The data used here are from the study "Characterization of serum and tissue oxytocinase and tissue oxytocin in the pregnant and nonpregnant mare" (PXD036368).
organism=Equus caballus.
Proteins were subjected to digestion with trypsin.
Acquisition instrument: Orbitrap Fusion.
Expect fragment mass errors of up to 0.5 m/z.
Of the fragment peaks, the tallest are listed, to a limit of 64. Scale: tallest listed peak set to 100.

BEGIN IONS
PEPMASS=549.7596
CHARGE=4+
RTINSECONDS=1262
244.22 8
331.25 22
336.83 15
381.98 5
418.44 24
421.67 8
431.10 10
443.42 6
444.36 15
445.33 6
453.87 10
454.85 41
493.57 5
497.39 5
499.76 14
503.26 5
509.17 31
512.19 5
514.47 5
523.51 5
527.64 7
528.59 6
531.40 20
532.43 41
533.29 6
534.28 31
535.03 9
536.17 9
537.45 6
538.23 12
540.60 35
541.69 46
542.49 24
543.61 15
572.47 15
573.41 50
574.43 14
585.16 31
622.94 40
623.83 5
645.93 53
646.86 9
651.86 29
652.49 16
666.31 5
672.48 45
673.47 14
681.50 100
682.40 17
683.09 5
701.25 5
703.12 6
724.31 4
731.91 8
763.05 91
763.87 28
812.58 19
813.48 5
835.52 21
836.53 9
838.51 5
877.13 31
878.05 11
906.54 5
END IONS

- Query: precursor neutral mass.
  2195.009 Da; that is (m/z − 1.00728) times 4.

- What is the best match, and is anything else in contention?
  FHHGTNTSM[+15.9949]GGFAYVEISPK, almost certain, 99%

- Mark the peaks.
  244.22 -> y2, 331.25 -> y3, 336.83 -> y6++, 418.44 -> y7++, 431.10 -> b12+++, 444.36 -> y4, 453.87 -> y8++, 454.85 -> b13+++, 509.17 -> b14+++, 535.03 -> b10-H2O++, 572.47 -> b11++, 573.41 -> y5, 574.43 -> y5 M+1, 585.16 -> b16+++, 622.94 -> b17+++, 645.93 -> b12++, 651.86 -> b18+++, 672.48 -> y6, 673.47 -> y6 M+1, 681.50 -> b13++, 763.05 -> b14++, 812.58 -> b15++, 835.52 -> y7, 836.53 -> y7 M+1, 877.13 -> b16++, 906.54 -> y8

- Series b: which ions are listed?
  b11, b12, b13, b14, b15, b16, b17 and b18.

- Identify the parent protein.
  Tartrate-resistant acid phosphatase type 5 (ACP5, F6WFF6), residues 281 to 300.